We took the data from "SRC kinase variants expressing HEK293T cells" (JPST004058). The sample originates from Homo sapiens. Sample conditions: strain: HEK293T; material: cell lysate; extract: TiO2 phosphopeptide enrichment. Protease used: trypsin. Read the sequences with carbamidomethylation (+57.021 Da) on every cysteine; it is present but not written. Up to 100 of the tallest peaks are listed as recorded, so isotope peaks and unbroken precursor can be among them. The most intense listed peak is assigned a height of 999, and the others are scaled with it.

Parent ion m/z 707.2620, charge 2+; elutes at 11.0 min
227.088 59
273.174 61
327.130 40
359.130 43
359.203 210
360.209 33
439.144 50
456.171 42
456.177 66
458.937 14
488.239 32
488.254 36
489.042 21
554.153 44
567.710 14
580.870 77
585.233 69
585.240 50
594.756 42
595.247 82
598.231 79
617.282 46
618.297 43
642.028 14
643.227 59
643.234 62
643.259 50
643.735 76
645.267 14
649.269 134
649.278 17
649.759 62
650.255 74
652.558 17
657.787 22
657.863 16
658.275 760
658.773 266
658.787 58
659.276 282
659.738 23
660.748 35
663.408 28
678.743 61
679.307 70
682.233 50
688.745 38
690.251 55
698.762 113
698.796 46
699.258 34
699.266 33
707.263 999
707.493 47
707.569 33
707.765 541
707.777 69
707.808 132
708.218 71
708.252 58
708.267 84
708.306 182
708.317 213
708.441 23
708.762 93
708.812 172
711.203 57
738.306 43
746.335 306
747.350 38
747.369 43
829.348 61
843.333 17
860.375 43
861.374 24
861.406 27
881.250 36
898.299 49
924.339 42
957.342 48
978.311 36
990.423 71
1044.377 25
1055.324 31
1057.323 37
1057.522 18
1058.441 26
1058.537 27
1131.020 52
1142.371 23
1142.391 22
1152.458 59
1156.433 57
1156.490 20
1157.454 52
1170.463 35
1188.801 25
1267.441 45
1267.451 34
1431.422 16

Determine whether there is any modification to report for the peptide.
Yes, record phosphorylation on S4.

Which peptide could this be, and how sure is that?
GAES(+79.97)ENEEESPR
Probability correct: 99%

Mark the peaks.
327.13  b4-H3PO4
359.20  y3
360.21  y3 M+1
456.17  b5-H3PO4
488.24  y4
554.15  b5
617.28  y5
643.23  y10^2+
643.74  y10^2+ M+1
658.28  parent-H3PO4^2+
658.77  parent-H3PO4^2+ M+1
659.28  parent-H3PO4^2+ M+2
678.74  y11^2+
698.76  parent-NH3^2+
699.26  parent-NH3^2+ M+1
699.27  parent-NH3^2+ M+1
707.26  parent^2+
707.77  parent^2+ M+1
746.34  y6
843.33  y7-NH3
860.38  y7
861.37  y7 M+1
957.34  b9-H3PO4
1044.38  b10-H3PO4
1055.32  b9
1058.44  y9-H3PO4
1142.37  b10
1156.43  y9
1267.45  y10-H2O

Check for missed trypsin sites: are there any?
None were missed.